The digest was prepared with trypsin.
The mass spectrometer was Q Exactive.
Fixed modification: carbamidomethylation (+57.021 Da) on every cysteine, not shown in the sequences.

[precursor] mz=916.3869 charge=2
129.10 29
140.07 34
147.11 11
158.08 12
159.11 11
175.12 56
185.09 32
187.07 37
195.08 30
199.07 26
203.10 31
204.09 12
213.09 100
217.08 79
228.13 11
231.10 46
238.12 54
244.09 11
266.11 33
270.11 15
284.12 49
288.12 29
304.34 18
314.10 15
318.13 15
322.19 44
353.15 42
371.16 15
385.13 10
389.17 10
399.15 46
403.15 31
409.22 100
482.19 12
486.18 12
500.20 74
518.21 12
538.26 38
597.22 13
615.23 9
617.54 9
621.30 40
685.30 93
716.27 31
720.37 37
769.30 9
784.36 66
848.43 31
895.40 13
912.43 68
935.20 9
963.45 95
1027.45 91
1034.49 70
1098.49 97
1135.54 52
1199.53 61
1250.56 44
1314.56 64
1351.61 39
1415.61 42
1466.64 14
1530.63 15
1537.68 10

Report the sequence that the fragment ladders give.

Neutral mass 1830.759 Da (precursor m/z 916.3869, 2+).

For the y series, read from the C-terminus and start from water plus a proton (19.018):
y1 175.12: +156.10 = R
y2 322.19: +147.07 = F
y3 409.22: +87.03 = S
y4 538.26: +129.04 = E
y5 685.30: +147.04 = M(+15.99)
y6 784.36: +99.06 = V
y7 912.43: +128.07 = Q
y8 1027.45: +115.02 = D
y9 1098.49: +71.04 = A
y10 1199.53: +101.04 = T
y11 1314.56: +115.03 = D
y12 1415.61: +101.05 = T
y13 1530.63: +115.02 = D
Gap between the last y ion and the whole peptide (MH+): 301.14 = a gap that this step does not resolve

Here is the b series, read from the N-terminus and starting from a proton (1.007):
b2 231.10: +230.09 = tentatively E + T, or M + V, order unknown
b(n) 518.21: +287.11 = tentatively T + W, order unknown

Joining the ladders at b 231.10 and y 1530.63: 71.04 = A

Result: (230.09 Da)ADTDTADQVM(ox)ESFR, incomplete where a mass is shown.

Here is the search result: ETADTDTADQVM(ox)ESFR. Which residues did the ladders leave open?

230.09: ET, 230.090 by calculation
The whole peptide comes to 1830.758 Da, against 1830.759 measured.

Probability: 0.99
Peaks accounted for:
- b2-H2O, 213.09
- y3, 409.22
- y9, 1098.49
- y8-CH4SO, 963.45
- y5, 685.30
- y8, 1027.45
- internal-DT, 217.08
- b5-H2O, 500.20
- y9-CH4SO, 1034.49
- y7, 912.43
- y6, 784.36
- y11, 1314.56
- y10, 1199.53
- y1, 175.12
- y10-CH4SO, 1135.54
- b3-H2O, 284.12
- b4-H2O, 399.15
- b2, 231.10
- y2, 322.19
- y11-CH4SO, 1250.56
- y12, 1415.61
- y5-CH4SO, 621.30
- y12-CH4SO, 1351.61
- y4, 538.26
- y6-CH4SO, 720.37
- internal-AD, 187.07
- internal-ADTD, 403.15
- b7-H2O, 716.27
- a2, 203.10
- y7-CH4SO, 848.43
- internal-TAD, 288.12
- internal-DT-H2O, 199.07
- internal-TDT, 318.13
- y13, 1530.63
- internal-TAD-H2O, 270.11
- y13-CH4SO, 1466.64
- y7-NH3, 895.40
- b5, 518.21
- internal-QV, 228.13
- internal-DQ, 244.09
- y14-CH4SO, 1537.68
- internal-TADT, 389.17
- b6-H2O, 615.23